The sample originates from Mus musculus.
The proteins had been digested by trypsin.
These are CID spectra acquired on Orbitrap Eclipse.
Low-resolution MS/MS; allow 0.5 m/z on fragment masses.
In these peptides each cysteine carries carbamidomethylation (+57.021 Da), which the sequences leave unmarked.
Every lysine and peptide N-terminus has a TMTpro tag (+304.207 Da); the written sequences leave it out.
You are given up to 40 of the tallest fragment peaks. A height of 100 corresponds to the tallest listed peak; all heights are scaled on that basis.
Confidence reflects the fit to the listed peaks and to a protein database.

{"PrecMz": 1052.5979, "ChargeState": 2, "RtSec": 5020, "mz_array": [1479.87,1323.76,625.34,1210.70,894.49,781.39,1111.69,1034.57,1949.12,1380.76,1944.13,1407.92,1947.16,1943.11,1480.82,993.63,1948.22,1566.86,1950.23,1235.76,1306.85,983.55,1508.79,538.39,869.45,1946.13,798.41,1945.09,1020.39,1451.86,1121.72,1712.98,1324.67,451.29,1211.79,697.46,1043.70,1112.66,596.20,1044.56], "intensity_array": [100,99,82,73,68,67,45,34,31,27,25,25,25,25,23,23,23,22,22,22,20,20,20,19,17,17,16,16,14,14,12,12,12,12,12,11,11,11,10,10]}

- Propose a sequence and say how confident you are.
  SGFTTANQVLGVSSK
Estimated probability: 0.99
Lower-ranked matches: none

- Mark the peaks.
  1479.87 b12
1323.76 b10
625.34 y3
1210.70 b9
894.49 y6
781.39 y5
1111.69 b8
1380.76 b11
1407.92 y11
1480.82 b12 isotope
993.63 y7
1566.86 b13
1235.76 y9
1306.85 y10
983.55 b7
1508.79 y12
538.39 y2
869.45 b6
798.41 b5
1451.86 a12
1121.72 y8
1712.98 y14
1324.67 b10 isotope
451.29 y1
1211.79 b9 isotope
697.46 b4
1043.70 precursor-H2O++
1112.66 b8 isotope

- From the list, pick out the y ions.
  y1, y2, y3, y5, y6, y7, y8, y9, y10, y11, y12 and y14.

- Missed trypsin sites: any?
  Zero.

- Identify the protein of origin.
  Microsomal triglyceride transfer protein large subunit (Mttp, O08601), residues 199 to 213.

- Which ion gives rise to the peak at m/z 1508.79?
  The peak at m/z 1508.79 comes from y12, that is, the last 12 residues (TTANQVLGVSSK), charge 1+.